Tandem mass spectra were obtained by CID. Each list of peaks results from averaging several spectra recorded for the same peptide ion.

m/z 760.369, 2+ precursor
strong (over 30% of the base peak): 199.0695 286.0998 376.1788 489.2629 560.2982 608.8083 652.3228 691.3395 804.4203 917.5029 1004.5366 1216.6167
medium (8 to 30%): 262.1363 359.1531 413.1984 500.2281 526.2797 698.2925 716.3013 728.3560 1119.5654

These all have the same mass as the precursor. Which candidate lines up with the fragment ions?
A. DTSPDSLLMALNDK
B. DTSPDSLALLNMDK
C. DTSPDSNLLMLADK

A

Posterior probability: 0.99
Marked peaks:
608.8083  y11(2+)
804.4203  y7
691.3395  y6
560.2982  y5
1216.6167  y11
199.0695  b2-18
652.3228  y12(2+)
286.0998  b3-18
376.1788  y3
489.2629  y4
1004.5366  y9
917.5029  y8
1119.5654  y10
359.1531  y3-17
413.1984  int PDSL
526.2797  int PDSLL
698.2925  b7-18
716.3013  b7
262.1363  y2